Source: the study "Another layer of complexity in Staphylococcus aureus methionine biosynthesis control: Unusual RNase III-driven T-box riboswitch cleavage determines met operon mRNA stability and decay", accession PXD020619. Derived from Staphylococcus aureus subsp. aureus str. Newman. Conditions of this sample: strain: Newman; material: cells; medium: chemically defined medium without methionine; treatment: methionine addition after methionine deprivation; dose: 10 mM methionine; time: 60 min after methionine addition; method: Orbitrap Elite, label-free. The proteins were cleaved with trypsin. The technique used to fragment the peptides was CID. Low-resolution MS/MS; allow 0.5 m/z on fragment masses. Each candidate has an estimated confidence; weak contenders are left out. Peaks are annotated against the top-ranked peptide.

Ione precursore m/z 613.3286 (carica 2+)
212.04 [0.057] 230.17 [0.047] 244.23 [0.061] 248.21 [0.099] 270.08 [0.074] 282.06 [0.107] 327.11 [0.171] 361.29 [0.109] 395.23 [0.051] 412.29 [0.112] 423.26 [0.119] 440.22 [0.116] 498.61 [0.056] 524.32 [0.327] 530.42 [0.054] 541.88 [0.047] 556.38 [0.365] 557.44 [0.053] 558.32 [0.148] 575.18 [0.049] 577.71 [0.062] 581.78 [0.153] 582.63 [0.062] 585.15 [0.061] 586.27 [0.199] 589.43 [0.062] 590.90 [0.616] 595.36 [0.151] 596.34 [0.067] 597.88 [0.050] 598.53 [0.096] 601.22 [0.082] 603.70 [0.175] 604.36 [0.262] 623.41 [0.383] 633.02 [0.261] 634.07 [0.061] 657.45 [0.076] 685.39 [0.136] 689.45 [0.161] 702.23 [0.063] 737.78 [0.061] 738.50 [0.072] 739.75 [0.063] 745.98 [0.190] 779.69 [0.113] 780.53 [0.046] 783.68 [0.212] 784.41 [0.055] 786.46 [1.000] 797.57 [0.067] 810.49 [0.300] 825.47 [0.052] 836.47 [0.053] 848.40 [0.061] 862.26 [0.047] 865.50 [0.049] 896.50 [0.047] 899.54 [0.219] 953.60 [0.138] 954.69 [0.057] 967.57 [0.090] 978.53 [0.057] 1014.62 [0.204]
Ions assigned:
ion	m/z
y2	248.21
y3	361.29
y4	524.32
y5	623.41
y6	786.46
y7	899.54
y8	1014.62
y9²⁺	556.38
b2	212.04
b3	327.11
b4	440.22
b6	702.23
b7	865.50
b8	978.53
y2-H2O	230.17
a4	412.29
parent-H2O²⁺	604.36
Call: [+57.0215]-GPDLYVYLTK, moderate
Neutral mass: 1224.643 Da